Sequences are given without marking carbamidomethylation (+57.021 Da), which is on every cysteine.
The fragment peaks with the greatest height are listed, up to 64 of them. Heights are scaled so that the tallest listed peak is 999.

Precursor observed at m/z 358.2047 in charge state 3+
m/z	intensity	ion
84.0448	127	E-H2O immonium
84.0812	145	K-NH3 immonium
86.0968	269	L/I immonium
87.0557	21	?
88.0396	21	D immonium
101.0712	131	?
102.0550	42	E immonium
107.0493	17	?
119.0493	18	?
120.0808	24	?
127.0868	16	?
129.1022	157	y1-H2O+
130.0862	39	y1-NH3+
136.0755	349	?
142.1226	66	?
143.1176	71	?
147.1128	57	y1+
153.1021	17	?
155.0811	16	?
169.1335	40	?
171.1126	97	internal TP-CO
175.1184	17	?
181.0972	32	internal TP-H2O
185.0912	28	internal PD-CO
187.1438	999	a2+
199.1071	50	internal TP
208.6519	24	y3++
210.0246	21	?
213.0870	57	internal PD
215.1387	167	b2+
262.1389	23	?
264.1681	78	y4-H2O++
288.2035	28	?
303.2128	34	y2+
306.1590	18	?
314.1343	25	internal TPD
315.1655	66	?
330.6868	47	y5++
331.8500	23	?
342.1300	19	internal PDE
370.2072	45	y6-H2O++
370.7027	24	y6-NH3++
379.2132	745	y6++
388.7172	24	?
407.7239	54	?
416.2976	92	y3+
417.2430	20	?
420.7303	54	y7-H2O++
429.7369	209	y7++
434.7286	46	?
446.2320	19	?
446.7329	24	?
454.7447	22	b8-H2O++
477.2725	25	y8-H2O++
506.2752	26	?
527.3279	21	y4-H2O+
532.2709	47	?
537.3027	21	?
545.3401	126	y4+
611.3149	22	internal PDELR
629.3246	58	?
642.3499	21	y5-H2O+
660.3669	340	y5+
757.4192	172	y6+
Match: TLTPDELRK, 0.99
Modifications: none; Molecular formula: C46H81N13O16; Error: -0.1 ppm; Intensity explained: 77%; Backbone bonds with an ion: 7 of 8; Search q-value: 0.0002; Observed mass: 1071.592 Da; Order not fixed by the main ion series: T1-L2

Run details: The sample under study is from Nicotiana benthamiana. Recorded for this sample: material: leaves; extract: immunoprecipitation. Enzyme: trypsin. For these measurements the instrument was Q Exactive.